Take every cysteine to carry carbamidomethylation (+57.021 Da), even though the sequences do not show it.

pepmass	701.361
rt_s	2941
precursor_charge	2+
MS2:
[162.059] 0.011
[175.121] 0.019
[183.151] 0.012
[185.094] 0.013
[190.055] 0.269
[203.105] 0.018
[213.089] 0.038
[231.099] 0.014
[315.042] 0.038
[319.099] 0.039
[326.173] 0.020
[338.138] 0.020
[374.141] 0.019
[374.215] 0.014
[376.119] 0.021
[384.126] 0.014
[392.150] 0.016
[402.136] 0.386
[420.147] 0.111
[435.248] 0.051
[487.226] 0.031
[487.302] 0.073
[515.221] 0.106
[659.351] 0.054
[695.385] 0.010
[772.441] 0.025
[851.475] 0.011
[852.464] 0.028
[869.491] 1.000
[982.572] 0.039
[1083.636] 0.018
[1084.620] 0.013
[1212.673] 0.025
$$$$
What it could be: {"(+42.01)-M(+15.99)ETIPLGDLQAR": "secure"}
Modified residues: acetylation on the N-terminus and oxidation on M1; Molecular formula: C59H100N16O21S; Intensity explained: 92%; Organism: Homo sapiens; Measured neutral mass: 1400.707 Da; Order taken from the database: G7-D8, Q10-A11
Ions assigned: {"869.491": "y8", "402.136": "b3-H2O", "190.055": "b1", "420.147": "b3", "515.221": "b4-H2O", "487.302": "y4", "659.351": "y6", "435.248": "y8²⁺", "982.572": "y9", "319.099": "b2", "213.089": "internal-ET-H2O", "852.464": "y8-NH3", "772.441": "y7", "1212.673": "y11", "175.121": "y1", "1083.636": "y10", "203.105": "internal-ET-CO", "392.150": "a3", "374.215": "y3", "231.099": "internal-ET", "851.475": "y8-H2O", "162.059": "a1"}

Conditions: Source species: Homo sapiens. Ions fragmented via HCD.